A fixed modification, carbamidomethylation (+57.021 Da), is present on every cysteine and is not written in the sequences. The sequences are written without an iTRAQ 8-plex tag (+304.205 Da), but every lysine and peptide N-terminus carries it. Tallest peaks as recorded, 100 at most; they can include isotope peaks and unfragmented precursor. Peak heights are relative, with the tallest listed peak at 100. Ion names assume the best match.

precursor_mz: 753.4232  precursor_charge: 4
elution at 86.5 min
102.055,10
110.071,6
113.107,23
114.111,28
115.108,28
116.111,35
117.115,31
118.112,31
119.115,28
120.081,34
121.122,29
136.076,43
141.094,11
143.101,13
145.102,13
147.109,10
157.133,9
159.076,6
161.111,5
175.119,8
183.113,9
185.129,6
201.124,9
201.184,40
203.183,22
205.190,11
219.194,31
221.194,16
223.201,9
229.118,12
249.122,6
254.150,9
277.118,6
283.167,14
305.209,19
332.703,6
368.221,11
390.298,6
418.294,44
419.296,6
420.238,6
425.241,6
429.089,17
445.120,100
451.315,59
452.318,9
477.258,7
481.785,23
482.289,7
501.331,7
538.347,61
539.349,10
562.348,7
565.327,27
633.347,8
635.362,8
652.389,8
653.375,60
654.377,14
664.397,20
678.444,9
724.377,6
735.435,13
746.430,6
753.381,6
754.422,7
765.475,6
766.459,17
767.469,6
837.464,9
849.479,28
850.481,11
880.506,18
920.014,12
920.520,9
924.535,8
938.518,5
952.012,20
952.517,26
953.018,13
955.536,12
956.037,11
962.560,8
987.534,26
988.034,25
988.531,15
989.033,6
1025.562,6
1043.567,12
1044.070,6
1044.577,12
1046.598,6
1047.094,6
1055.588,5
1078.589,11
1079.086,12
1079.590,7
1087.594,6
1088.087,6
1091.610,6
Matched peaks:
- y1 +K, 451.315
- y2 +S, 538.347
- y3 +D, 653.375
- y4 +L, 766.459
- y6 +SA, 924.535
- b1 +I, 418.294
- b2 +M[+15.9949], 565.327
- b3 +V, 664.397
- b4 +A, 735.435
- b5 +N, 849.479
- b6 +I, 962.560
- b7 +E, 1091.610
- b14²⁺, 952.012
- b15²⁺ +A, 987.534
- b17²⁺ +LS, 1087.594
- y3-H2O, 635.362
- y13-H2O²⁺, 837.464
- b2-CH4SO, 501.331
- b17-H2O²⁺, 1078.589
- a1, 390.298
- immonium E, 102.055
- intact tag, 305.209
- tag reporter, 113.107
- tag reporter, 114.111
- tag reporter, 115.108
- tag reporter, 116.111
- tag reporter, 117.115
- tag reporter, 118.112
- tag reporter, 119.115
- tag reporter, 121.122
- b1+i, 419.296
- y1+i, 452.318
- y2+i, 539.349
- y3+i, 654.377
- y4+i, 767.469
- b5+i, 850.481
- b14²⁺+i, 952.517
- b14²⁺+2i, 953.018
- b15²⁺+i, 988.034
- b15²⁺+2i, 988.531
- b15²⁺+3i, 989.033
- b17-H2O²⁺+i, 1079.086
- b17-H2O²⁺+2i, 1079.590
- b17²⁺+i, 1088.087
Matches:
1) IM[+15.9949]VANIEEVLQRGEALSALDSK [99%]
Monoisotopic mass: 3009.6630 Da
Precursor mass error: +0.2 ppm
Intensity explained: 55%
From protein: Vesicle-trafficking protein SEC22b (Sec22b, Q4KM74)
Precursor neutral mass: 3009.664 Da
Order not shown by the fragments: E8-E14

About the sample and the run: The biological source of the sample is Rattus rattus. Recorded for this sample: material: INS-1E insulinoma cells; strain: INS-1E. enzyme=trypsin. Tandem mass spectra were obtained on LTQ Orbitrap Velos by means of HCD fragmentation.